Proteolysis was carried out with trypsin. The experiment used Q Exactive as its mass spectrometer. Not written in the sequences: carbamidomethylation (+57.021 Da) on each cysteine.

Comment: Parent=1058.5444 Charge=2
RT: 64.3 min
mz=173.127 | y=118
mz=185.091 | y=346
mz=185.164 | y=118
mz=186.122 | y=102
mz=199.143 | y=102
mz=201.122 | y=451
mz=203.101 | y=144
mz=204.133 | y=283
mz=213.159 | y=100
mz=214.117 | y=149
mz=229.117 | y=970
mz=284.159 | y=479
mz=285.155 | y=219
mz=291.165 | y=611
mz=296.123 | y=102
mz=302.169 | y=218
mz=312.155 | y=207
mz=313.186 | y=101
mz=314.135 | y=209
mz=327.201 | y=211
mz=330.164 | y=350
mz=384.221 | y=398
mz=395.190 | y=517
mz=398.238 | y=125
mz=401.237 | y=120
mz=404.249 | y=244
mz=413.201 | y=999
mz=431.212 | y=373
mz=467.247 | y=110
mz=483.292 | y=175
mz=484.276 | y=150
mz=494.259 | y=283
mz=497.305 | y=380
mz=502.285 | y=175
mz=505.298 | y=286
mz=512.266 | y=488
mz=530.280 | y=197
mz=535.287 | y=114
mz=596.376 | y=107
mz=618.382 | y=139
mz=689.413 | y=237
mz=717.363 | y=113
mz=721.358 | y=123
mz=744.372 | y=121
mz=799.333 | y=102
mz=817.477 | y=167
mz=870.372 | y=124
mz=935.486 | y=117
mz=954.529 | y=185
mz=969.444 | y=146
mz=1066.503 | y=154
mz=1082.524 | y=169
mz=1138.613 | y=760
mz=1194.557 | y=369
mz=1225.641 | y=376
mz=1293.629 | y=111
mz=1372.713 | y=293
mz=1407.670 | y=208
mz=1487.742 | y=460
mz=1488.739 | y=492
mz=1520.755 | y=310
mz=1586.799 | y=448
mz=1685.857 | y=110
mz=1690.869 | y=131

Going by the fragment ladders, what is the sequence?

Precursor m/z = 1058.5444, charge = 2+, neutral mass = 2115.074 Da.

Beginning at water plus a proton (19.018), read the y ions from the C-terminus:
y2 204.133: +185.115 = possibly G + K
y3 291.165: +87.032 = S
y4 404.249: +113.084 = L/I
y5 505.298: +101.049 = T
y6 618.382: +113.084 = L/I
y7 689.413: +71.031 = A
y8 817.477: +128.064 = Q
y9 954.529: +137.052 = H
y11 1138.613: +184.084 = possibly P + S
y12 1225.641: +87.028 = S
y13 1372.713: +147.072 = F
y14 1487.742: +115.029 = D
y15 1586.799: +99.057 = V
y16 1685.857: +99.058 = V
From the last y ion up to MH+: 430.22 = residues not identified by this step

b series from the N-terminal end, starting value H+ (1.007):
b2 229.117: +228.110 = possibly D + L/I, or E + V, or M + P
b3 330.164: +101.047 = T
b4 431.212: +101.048 = T
b5 530.280: +99.068 = V
b7 744.372: +214.092 = possibly D + V

Reading, N- to C-terminus: [228.110]TTVVDFS[184.084]HQALTLS[185.115] (unresolved stretches are given as masses). Mass does not tell L from I, so L stands for either.

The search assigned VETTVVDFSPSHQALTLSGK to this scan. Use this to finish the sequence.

228.110: VE, 228.111 by calculation
184.084: PS, 184.085 by calculation
185.115: GK, 185.116 by calculation
Whole peptide: calculated 2115.085 Da, measured 2115.074.

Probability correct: 99%
Fragment annotation:
mz,ion
185.091,SP internal
186.122,y2-H2O
199.143,VV internal
201.122,a2
203.101,TT internal
204.133,y2
229.117,b2
291.165,y3
302.169,a3
312.155,b3-H2O
313.186,QAL internal
330.164,b3
401.237,TTVV internal
404.249,y4
413.201,b4-H2O
431.212,b4
502.285,a5
505.298,y5
512.266,b5-H2O
530.280,b5
618.382,y6
689.413,y7
744.372,b7
817.477,y8
935.486,y18-H2O++
954.529,y9
1138.613,y11
1225.641,y12
1372.713,y13
1487.742,y14
1488.739,y14 13C
1586.799,y15
1685.857,y16
Likely also present: IVGGVAVINVGAATETEMKEK/2 at m/z 1058.56, with b2 213.159, b4 327.201, b6 497.305, y4 535.287, b7 596.376, y9 1066.503, y11 1194.557, y12 1293.629, y13 1407.670, y14 1520.755, y16 1690.869